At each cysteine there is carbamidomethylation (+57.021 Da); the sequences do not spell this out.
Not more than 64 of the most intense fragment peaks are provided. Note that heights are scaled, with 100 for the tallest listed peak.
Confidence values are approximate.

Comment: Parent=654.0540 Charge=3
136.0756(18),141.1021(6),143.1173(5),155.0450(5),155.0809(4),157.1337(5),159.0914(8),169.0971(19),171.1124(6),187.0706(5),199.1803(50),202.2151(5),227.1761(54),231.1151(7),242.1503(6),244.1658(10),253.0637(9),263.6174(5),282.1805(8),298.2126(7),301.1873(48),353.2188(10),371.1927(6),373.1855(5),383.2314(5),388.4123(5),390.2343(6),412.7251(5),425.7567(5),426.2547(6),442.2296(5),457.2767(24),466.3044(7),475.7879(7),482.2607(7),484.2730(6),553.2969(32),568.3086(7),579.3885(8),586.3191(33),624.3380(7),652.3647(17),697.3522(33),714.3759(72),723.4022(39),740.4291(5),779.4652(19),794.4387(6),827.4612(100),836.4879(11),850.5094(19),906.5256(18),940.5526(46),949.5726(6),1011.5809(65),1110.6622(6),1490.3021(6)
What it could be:
* ILAPALAEAVALLQEGVGPK	confident, 99%
Mods: none; Chemical formula: C90H154N22O26; Theoretical neutral mass: 1959.1405 Da; Cleavages seen: 14 of 19; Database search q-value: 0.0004; Neutral mass: 1959.140 Da; Order not fixed by the main ion series: P4-A5, A7-E8, G16-V17, P19-K20
Labelled peaks: 141.1021 int. AP-CO; 143.1173 int. AV-CO; 155.0809 int. GP; 169.0971 int. AP; 171.1124 int. AV; 187.0706 int. EG; 199.1803 a2; 227.1761 b2; 242.1503 int. LQ; 244.1658 y2; 282.1805 int. LAP; 298.2126 b3; 301.1873 y3; 353.2188 int. LAPA; 371.1927 int. LQE; 383.2314 y4-NH3; 457.2767 y5; 466.3044 b5; 482.2607 int. PALAE; 553.2969 int. PALAEA; 568.3086 y6-H2O; 579.3885 b6; 586.3191 y6; 697.3522 y7-NH3; 714.3759 y7; 779.4652 b8; 827.4612 y8; 850.5094 b9; 940.5526 y9; 949.5726 b10; 1011.5809 y10; 1110.6622 y11

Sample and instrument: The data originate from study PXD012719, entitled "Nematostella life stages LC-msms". The sample is from Nematostella vectensis. Protease for the digest: trypsin. Instrument | Q Exactive. The software merged each recognised isotope cluster into one peak at charge 1.